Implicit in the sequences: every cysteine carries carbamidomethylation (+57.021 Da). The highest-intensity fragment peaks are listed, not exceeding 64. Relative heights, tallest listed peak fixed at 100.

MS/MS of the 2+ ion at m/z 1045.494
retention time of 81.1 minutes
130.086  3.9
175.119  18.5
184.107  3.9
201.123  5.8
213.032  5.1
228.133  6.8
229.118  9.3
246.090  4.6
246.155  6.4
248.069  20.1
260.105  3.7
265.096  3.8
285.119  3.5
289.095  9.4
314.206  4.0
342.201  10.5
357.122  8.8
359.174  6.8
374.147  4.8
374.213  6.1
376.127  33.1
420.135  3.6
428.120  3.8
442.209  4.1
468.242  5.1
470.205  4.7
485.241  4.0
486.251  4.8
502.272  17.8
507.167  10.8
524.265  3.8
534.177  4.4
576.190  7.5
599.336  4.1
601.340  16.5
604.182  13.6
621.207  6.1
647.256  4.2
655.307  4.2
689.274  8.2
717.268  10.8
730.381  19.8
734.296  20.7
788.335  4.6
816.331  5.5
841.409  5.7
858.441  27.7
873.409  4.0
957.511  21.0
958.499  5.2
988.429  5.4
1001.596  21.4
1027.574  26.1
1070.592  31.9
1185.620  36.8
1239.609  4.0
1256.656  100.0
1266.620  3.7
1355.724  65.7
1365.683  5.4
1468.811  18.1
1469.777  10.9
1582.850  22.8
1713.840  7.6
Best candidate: SCQMNLVADLVQEVQQAR at M+1
ID confidence: highly likely, 90%
Modifications: only the fixed ones
Formula: C85H145N27O30S2
Cleavages seen: 16 of 17
From protein: FAS-associated death domain protein (FADD, Q13158)
Position in protein: 167-184
Species: Homo sapiens
Order taken from the database: S1-C2
Explained peaks:
130.086  3.9 (?)
175.119  18.5 (y1)
184.107  3.9 (?)
201.123  5.8 (int(DL-CO))
213.032  5.1 (?)
228.133  6.8 (int(NL))
229.118  9.3 (int(DL))
246.090  4.6 (int(MN))
246.155  6.4 (y2)
248.069  20.1 (b2)
260.105  3.7 (int(QM))
265.096  3.8 (?)
285.119  3.5 (?)
289.095  9.4 (int(CQ))
314.206  4.0 (?)
342.201  10.5 (?)
357.122  8.8 (?)
359.174  6.8 (int(MNL))
374.147  4.8 (int(QMN))
374.213  6.1 (y3)
376.127  33.1 (b3)
420.135  3.6 (int(CQM))
428.120  3.8 (?)
442.209  4.1 (?)
468.242  5.1 (?)
470.205  4.7 (?)
485.241  4.0 (y4-NH3)
486.251  4.8 (?)
502.272  17.8 (y4)
507.167  10.8 (b4)
524.265  3.8 (?)
534.177  4.4 (int(CQMN))
576.190  7.5 (?)
599.336  4.1 (?)
601.340  16.5 (y5)
604.182  13.6 (b5-NH3)
621.207  6.1 (b5)
647.256  4.2 (?)
655.307  4.2 (?)
689.274  8.2 (?)
717.268  10.8 (b6-NH3)
730.381  19.8 (y6)
734.296  20.7 (b6)
788.335  4.6 (?)
816.331  5.5 (b7-NH3)
841.409  5.7 (y7-NH3)
858.441  27.7 (y7)
873.409  4.0 (?)
957.511  21.0 (y8)
958.499  5.2 (?)
988.429  5.4 (?)
1001.596  21.4 (?)
1027.574  26.1 (?)
1070.592  31.9 (y9)
1185.620  36.8 (y10)
1239.609  4.0 (?)
1256.656  100.0 (y11)
1266.620  3.7 (?)
1355.724  65.7 (y12)
1365.683  5.4 (?)
1468.811  18.1 (y13)
1469.777  10.9 (?)
1582.850  22.8 (y14)
1713.840  7.6 (?)

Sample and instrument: Taxonomy: Homo sapiens. The sample: clinical group: histologically normal; time: adult; material: B cells; extract: basic reversed-phase peptide fractionation; method: basic reversed-phase fractionation, LTQ Orbitrap Elite; fraction: 21. Peptides were produced with trypsin as the protease. Acquired with HCD fragmentation.